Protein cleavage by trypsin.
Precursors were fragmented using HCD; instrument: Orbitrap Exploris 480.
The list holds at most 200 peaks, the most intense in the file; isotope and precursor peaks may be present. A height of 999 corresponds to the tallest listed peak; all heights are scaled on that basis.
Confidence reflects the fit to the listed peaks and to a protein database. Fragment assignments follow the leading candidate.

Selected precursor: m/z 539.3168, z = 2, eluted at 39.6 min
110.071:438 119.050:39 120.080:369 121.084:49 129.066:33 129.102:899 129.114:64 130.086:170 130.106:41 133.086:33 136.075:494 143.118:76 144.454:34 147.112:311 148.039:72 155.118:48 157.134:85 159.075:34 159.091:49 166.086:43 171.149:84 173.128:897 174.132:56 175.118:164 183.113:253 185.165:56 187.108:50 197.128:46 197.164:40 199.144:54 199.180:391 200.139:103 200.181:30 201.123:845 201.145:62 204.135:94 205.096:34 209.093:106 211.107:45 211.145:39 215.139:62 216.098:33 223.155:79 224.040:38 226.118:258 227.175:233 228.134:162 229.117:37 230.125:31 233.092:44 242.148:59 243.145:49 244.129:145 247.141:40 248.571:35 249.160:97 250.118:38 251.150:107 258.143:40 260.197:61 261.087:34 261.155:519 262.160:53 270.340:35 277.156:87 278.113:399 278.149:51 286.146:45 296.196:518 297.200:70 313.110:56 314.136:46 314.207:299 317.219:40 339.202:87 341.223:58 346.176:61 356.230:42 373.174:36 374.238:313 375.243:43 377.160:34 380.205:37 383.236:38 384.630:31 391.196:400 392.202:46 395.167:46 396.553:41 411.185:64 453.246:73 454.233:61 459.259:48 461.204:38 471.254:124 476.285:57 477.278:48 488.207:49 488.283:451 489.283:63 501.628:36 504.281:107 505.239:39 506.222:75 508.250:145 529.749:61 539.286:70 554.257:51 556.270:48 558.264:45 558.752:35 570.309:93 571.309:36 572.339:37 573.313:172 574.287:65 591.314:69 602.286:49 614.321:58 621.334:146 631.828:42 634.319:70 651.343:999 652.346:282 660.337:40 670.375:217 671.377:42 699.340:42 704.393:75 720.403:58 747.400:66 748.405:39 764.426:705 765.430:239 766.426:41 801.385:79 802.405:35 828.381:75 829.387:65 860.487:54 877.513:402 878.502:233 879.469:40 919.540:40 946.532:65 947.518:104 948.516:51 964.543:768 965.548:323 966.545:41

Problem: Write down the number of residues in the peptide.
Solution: The peptide is 9 residues long.

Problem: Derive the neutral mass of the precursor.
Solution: Computed: 1076.619 Da. Method: (m/z − 1.00728) × 2.

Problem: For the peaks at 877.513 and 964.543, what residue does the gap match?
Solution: Delta = 87.030; match: serine (S) (residue mass 87.032).

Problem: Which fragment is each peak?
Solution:
- y1, 147.112
- y2, 261.155
- y3, 374.238
- y4, 488.283
- y5, 651.343
- y6, 764.426
- y7, 877.513
- y8, 964.543
- b2, 201.123
- b3, 314.207
- b6, 704.393
- y1-H2O, 129.102
- y1-NH3, 130.086
- y2-H2O, 243.145
- y2-NH3, 244.129
- y3-H2O, 356.230
- y4-NH3, 471.254
- y5-NH3, 634.319
- y6-NH3, 747.400
- y7-NH3, 860.487
- y8-H2O, 946.532
- y8-NH3, 947.518
- b2-H2O, 183.113
- b3-H2O, 296.196
- b5-H2O, 572.339
- a2, 173.128
- int LL-CO, 199.180
- int NL-CO, 200.139
- int LL, 227.175
- int NL, 228.134
- int LY-CO, 249.160
- int YN-CO, 250.118
- int LY, 277.156
- int YN, 278.113
- int LYN, 391.196
- int LLYN, 504.281
- int YNLN, 505.239
- immonium Y, 136.075
- y1-H2O iso1, 130.106
- a2 iso1, 174.132
- y2 iso1, 262.160
- b3-H2O iso1, 297.200
- y3 iso1, 375.243
- int LYN iso1, 392.202
- y4 iso1, 489.283
- y5 iso1, 652.346
- y6-NH3 iso1, 748.405
- y6 iso1, 765.430
- y6 iso2, 766.426
- y8-NH3 iso1, 948.516
- y8 iso1, 965.548
- y8 iso2, 966.545

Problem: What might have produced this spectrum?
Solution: ISLLYNLNK (99%)